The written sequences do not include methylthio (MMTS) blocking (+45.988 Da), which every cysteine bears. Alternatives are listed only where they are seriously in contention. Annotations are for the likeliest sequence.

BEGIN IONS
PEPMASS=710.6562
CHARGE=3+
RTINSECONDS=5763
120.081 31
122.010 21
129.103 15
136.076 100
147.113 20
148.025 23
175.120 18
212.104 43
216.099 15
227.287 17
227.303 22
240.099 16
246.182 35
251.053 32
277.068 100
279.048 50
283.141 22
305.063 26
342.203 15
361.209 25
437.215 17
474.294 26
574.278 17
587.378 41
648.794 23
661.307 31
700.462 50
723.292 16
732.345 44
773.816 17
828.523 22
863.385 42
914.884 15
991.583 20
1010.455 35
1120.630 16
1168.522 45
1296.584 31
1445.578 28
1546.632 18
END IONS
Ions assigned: 122.010 a1, 129.103 y1-H2O, 136.076 immonium Y, 147.113 y1, 246.182 y2, 251.053 a2, 279.048 b2, 342.203 internal-LLD, 361.209 y3, 474.294 y4, 587.378 y5, 700.462 y6, 828.523 y7, 991.583 y8, 1120.630 y9
Rank 1: CEMEQQSQEYQILLDVK (99%)
PTMs: only the fixed ones
Error: -0.5 ppm
Backbone bonds with an ion: 10 of 16
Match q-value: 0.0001
Protein: Keratin, type I cytoskeletal 16 (KRT16, P08779)
Organism: Homo sapiens
Order not fixed by the main ion series: C1-E2, M3-Q8

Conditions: Material from Arabidopsis thaliana was analysed. Sample conditions: strain: Col-0; material: seedlings, 7-day-old; extract: streptavidin pull-down of biotinylated proteins, on-bead trypsin digest. Protease for the digest: trypsin. The measurements used Orbitrap Exploris 480 as the mass spectrometer and HCD for fragmentation.